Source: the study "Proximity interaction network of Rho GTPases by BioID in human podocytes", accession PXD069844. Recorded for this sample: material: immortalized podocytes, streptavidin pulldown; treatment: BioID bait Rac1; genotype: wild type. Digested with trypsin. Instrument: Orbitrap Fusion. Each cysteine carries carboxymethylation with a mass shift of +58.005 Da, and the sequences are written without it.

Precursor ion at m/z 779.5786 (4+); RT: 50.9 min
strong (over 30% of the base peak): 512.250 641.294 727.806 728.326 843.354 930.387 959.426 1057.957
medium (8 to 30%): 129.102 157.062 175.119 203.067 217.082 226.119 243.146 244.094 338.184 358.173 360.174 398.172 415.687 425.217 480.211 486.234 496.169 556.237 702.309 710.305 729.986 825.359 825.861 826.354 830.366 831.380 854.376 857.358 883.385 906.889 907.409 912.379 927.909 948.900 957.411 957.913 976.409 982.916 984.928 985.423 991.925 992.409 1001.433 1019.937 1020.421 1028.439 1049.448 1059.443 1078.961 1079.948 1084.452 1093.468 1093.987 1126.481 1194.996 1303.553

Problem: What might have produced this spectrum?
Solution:
1) NKDQSEQETSDADQHVTSNASDSESSYR (confidence 0.99)

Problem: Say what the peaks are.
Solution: y1 at 175.119; int SD at 203.067; int SE at 217.082; b2-NH3 at 226.119; b2 at 243.146; int DQ at 244.094; y2 at 338.184; b3 at 358.173; b7++ at 415.687; y3 at 425.217; b8++ at 480.211; b4 at 486.234; y4 at 512.250; b5-NH3 at 556.237; y5 at 641.294; b6 at 702.309; y6-H2O at 710.305; y6 at 728.326; y15-H2O++ at 825.359; y15-NH3++ at 825.861; b7 at 830.366; y7 at 843.354; b15++ at 857.358; y16-NH3++ at 883.385; b16++ at 906.889; y8-H2O at 912.379; y8 at 930.387; b17-NH3++ at 948.900; b17++ at 957.411; b17++ iso1 at 957.913; b8 at 959.426; y18-NH3++ at 976.409; y18++ at 984.928; y18++ iso1 at 985.423; b18-H2O++ at 991.925; b18-NH3++ at 992.409; y9 at 1001.433; y19-NH3++ at 1019.937; y19++ at 1028.439; b19-NH3++ at 1049.448; b19++ at 1057.957; y20++ at 1078.961; b20-H2O++ at 1084.452; b20++ at 1093.468; y12 at 1303.553